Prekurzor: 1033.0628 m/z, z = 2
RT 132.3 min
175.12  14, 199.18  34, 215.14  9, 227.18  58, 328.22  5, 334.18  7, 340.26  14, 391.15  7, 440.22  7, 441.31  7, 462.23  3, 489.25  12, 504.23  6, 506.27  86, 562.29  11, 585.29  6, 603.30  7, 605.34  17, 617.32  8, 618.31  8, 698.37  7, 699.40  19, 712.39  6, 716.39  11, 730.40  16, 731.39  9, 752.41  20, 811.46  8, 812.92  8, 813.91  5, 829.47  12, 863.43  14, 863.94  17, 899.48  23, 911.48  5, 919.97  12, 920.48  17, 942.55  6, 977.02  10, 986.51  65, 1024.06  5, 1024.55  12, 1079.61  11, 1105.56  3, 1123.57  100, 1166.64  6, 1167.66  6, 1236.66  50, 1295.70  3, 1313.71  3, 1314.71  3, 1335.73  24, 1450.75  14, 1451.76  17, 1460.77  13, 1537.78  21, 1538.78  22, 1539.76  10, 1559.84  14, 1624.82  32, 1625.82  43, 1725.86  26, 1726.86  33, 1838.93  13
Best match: ILLTSSDVIHSFFVPSFR
Estimated probability: 99%
Modifications: none
Elemental formula: C98H149N23O26
Matched intensity: 88%
Cleavages seen: 14 of 17
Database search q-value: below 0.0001
Observed mass: 2064.111 Da
Labelled peaks: 1123.57 y9+, 506.27 y4+, 986.51 y8+, 227.18 b2+, 1236.66 y10+, 1625.82 y14+ isotope, 199.18 a2+, 1726.86 y15+ isotope, 1624.82 y14+, 1725.86 y15+, 1335.73 y11+, 899.48 y7+, 1538.78 y13+ isotope, 1537.78 y13+, 752.41 y6+, 920.48 y16++ isotope, 1451.76 y12+ isotope, 863.94 y15++ isotope, 605.34 y5+, 730.40 b7+, 175.12 y1+, 863.43 y15++, 340.26 b3+, 1559.84 b14+, 1450.75 y12+, 1838.93 y16+, 1460.77 b13+, 489.25 y4-NH3+, 829.47 b8+, 919.97 y16++, 1024.55 precursor-NH3++, 562.29 y9++, 1079.61 b10+, 215.14 internal LT, 811.46 b8-H2O+, 812.92 y14++, 441.31 b4+, 391.15 internal TSSD, 1167.66 b11+ isotope, 942.55 b9+, 712.39 b7-H2O+, 1166.64 b11+, 1024.06 precursor-H2O++, 328.22 internal LLT, 1314.71 b12+ isotope, 1295.70 b12-H2O+, 1105.56 y9-H2O+, 1313.71 b12+

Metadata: Sample conditions: organism: Bdellovibrio bacteriovorus; material: cells; extract: whole cell extract; method: Q Exactive, HCD, 120 min gradient. Protein cleavage by trypsin. Fragmentation method: HCD.